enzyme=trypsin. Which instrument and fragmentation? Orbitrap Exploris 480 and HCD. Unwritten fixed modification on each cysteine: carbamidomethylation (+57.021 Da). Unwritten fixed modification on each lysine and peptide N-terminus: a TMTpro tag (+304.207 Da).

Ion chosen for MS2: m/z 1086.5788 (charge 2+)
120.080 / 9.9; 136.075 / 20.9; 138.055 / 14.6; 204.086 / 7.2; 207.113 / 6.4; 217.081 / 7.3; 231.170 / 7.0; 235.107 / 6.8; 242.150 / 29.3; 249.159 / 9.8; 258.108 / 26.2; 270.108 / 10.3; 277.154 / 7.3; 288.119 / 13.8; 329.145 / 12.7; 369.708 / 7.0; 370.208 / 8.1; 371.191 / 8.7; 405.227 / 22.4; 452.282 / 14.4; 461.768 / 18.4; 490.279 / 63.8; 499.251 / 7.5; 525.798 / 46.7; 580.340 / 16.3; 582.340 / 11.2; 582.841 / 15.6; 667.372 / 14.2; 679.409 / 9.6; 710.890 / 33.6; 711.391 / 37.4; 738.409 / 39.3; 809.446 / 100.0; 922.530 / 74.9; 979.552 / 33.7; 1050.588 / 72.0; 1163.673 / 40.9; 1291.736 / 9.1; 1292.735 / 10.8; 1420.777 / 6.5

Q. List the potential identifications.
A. FQSAAIGALQEASEAYLV, probability 99%

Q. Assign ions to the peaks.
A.
| m/z | ion |
|---|---|
| 120.080 | immonium F |
| 136.075 | immonium Y |
| 207.113 | int. AY-CO |
| 217.081 | int. SE |
| 231.170 | y2 |
| 235.107 | int. AY |
| 242.150 | int. LQ |
| 249.159 | int. YL-CO |
| 258.108 | int. QE |
| 270.108 | int. EAS-H2O |
| 277.154 | int. YL |
| 288.119 | int. EAS |
| 329.145 | int. QEA |
| 370.208 | int. GALQ |
| 371.191 | int. LQE |
| 452.282 | b1 |
| 580.340 | b2 |
| 667.372 | b3 |
| 738.409 | b4 |
| 809.446 | b5 |
| 922.530 | b6 |
| 979.552 | b7 |
| 1050.588 | b8 |
| 1163.673 | b9 |
| 1291.736 | b10 |
| 1292.735 | b10 isotope |
| 1420.777 | b11 |

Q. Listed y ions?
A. y2.

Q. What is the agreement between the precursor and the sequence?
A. Calculated m/z: 1086.5790; error: -0.2 ppm.